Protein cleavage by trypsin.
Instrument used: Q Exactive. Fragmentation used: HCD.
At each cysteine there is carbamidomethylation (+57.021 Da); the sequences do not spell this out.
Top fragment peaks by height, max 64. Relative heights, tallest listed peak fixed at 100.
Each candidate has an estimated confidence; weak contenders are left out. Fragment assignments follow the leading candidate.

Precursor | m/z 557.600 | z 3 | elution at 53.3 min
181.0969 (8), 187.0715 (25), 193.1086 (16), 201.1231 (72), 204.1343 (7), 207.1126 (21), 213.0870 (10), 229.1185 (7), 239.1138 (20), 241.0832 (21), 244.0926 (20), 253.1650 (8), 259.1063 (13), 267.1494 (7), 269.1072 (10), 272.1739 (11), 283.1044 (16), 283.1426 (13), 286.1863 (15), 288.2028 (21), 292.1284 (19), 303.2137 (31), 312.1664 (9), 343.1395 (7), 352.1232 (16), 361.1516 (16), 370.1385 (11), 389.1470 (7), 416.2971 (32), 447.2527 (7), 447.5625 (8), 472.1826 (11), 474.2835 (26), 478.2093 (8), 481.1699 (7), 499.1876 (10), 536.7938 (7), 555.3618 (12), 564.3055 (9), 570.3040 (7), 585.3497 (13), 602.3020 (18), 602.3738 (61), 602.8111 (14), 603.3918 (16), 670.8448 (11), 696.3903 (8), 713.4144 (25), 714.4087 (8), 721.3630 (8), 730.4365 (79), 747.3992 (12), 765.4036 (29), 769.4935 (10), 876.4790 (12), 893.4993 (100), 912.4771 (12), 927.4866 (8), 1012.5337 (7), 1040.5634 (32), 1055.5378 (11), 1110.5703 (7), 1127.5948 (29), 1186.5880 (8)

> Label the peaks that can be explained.
303.21	y2+
416.30	y3+
602.37	y4+
730.44	y5+
893.50	y6+
447.25	y6++
1040.56	y7+
1127.59	y8+
564.31	y8++
244.09	b3+
286.19	y2-NH3+
585.35	y4-NH3+
713.41	y5-NH3+
876.48	y6-NH3+
1110.57	y8-NH3+
187.07	GE internal
292.13	YQ internal
478.21	YQW internal

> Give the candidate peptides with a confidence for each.
GGEEGNSFYQWLRK [0.99]

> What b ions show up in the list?
b3.